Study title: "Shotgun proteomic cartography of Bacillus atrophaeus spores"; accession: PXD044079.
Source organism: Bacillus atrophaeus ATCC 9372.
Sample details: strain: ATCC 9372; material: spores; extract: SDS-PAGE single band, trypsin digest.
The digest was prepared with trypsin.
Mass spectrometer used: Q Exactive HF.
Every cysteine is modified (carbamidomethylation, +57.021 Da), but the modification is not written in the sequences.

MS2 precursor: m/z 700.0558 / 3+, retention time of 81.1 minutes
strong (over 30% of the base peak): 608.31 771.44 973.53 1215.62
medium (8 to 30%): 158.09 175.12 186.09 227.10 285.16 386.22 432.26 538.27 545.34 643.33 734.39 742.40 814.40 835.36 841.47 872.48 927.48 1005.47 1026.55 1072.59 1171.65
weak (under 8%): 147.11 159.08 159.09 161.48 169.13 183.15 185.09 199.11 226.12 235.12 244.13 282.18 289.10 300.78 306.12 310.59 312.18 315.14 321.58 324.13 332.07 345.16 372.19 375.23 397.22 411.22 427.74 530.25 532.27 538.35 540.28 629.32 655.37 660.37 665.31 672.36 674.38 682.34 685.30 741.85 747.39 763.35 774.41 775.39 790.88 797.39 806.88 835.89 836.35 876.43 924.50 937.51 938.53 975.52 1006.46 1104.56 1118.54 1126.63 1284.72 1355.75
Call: NAVSGADKAIVVTTPEISAVR (very high, 99%)
Molecular formula: C90H156N26O31; Precursor mass error: +1.2 ppm; Explained intensity: 50%; Protein's organism: Bacillus atrophaeus
Ions assigned: a2 (158.09), internal SA (159.08), y1 (175.12), b2 (186.09), internal TP (199.11), internal PE (227.10), internal DK (244.13), b3 (285.16), b4 (372.19), y7^2 (386.22), y8-H2O^2 (427.74), y4 (432.26), y5 (545.34), y6 (674.38), y7 (771.44), b9 (814.40), y8 (872.48), b10 (927.48), y9 (973.53), b11 (1026.55), y10 (1072.59), y11 (1171.65)